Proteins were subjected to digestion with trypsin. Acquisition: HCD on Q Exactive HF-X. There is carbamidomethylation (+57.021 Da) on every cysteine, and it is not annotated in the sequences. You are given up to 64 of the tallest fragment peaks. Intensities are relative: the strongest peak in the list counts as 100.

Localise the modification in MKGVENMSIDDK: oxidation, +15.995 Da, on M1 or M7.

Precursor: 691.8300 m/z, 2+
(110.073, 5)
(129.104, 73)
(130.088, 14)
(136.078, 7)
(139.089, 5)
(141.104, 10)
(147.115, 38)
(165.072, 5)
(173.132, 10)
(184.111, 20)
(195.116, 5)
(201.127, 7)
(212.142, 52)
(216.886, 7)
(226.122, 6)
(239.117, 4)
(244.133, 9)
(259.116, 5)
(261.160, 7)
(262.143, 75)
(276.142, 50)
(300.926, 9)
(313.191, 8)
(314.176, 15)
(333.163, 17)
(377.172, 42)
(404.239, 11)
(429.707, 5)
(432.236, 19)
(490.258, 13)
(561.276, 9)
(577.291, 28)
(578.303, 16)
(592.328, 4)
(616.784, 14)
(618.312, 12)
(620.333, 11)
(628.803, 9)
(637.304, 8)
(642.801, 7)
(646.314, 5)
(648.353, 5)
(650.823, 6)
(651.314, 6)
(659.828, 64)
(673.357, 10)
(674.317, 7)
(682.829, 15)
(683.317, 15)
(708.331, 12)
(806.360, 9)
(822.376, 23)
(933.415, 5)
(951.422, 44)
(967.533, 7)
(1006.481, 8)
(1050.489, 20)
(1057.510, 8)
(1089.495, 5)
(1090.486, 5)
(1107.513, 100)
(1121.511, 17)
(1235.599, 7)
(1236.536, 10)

M1 is the site: M(+15.99)KGVENMSIDDK. Localization to M1 is in line with b2 at 276.142, y8 at 951.422 and y10 at 1107.513; localization to M7 is not.

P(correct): 0.99
Annotated peaks: y1 147.115, y2 262.143, y3 377.172, y4 490.258, y5 577.291, y6 708.331, y7 822.376, y8 951.422, y9 1050.489, y10 1107.513, y11 1235.599, y11²⁺ 618.312, b2 276.142, b3 333.163, b4 432.236, b5 561.276, b7 806.360, b9 1006.481, b10 1121.511, b11 1236.536, y1-H2O 129.104, y1-NH3 130.088, y2-H2O 244.133, y8-H2O 933.415, y10-H2O 1089.495, y10-NH3 1090.486, b2-CH4SO 212.142, b2-NH3 259.116, b10-CH4SO 1057.510, a4 404.239, p-CH4SO²⁺ 659.828, p-H2O²⁺ 682.829, p-NH3²⁺ 683.317, int(SI-CO) 173.132, int(SI) 201.127